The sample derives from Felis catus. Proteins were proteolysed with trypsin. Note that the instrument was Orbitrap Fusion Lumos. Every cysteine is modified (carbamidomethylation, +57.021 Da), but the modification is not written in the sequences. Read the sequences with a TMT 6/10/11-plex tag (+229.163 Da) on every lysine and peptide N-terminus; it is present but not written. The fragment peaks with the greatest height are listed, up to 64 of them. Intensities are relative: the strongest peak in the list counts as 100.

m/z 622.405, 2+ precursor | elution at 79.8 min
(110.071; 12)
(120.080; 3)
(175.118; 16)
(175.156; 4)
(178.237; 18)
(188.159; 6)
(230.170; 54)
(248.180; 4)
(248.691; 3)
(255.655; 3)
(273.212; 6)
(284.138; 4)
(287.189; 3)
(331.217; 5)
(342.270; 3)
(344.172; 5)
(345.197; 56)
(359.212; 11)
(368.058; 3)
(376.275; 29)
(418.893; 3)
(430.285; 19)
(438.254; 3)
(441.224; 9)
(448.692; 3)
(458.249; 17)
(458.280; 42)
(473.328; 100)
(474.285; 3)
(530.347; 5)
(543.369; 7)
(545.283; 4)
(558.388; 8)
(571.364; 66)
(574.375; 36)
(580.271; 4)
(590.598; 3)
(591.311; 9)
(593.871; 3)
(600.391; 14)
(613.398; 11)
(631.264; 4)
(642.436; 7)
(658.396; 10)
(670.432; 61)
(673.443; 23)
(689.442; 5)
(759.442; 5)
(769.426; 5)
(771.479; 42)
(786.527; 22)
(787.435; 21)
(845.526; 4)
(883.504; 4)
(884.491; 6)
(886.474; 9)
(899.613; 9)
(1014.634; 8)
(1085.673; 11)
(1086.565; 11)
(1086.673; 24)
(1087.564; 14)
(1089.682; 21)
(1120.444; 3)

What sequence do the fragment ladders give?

Precursor m/z 622.405, charge 2+, neutral mass 1242.795 Da.

We read the y series from the C-terminus, starting from water plus a proton (19.018):
y1 376.275: +357.257 = K(+229.16)
y2 473.328: +97.053 = P
y3 574.375: +101.047 = T
y4 673.443: +99.068 = V
y5 786.527: +113.084 = L/I
y6 899.613: +113.086 = L/I
MH+ exceeds the last y ion by 344.19, corresponding to D with the terminal +229.16

b series read N-terminus first; origin at a proton (1.007):
b1 345.197: +344.190 = D with the terminal +229.16
b2 458.280: +113.083 = L/I
b3 571.364: +113.084 = L/I
b4 670.432: +99.068 = V
b5 771.479: +101.047 = T
From: last b ion; to: whole peptide (MH+ - H2O); difference: 454.31 = possibly K(+229.16) + P (order not shown)

The spectrum is assigned to DILVTPK, calculated mass 1242.795 Da. The masses do not tell L from I, so that choice is not read from the ladders.

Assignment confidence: 99%
Peak annotations: 230.170 whole tag; 345.197 b1; 376.275 y1; 430.285 a2; 458.280 b2; 473.328 y2; 543.369 a3; 571.364 b3; 574.375 y3; 613.398 parent-18^2+; 642.436 a4; 670.432 b4; 673.443 y4; 771.479 b5; 786.527 y5; 899.613 y6
Probable second peptide in the scan: EVLSEPWR/2 at m/z 622.85, with 175.118 y1; 458.249 y3; 658.396 b4; 787.435 b5; 884.491 b6; 886.474 y7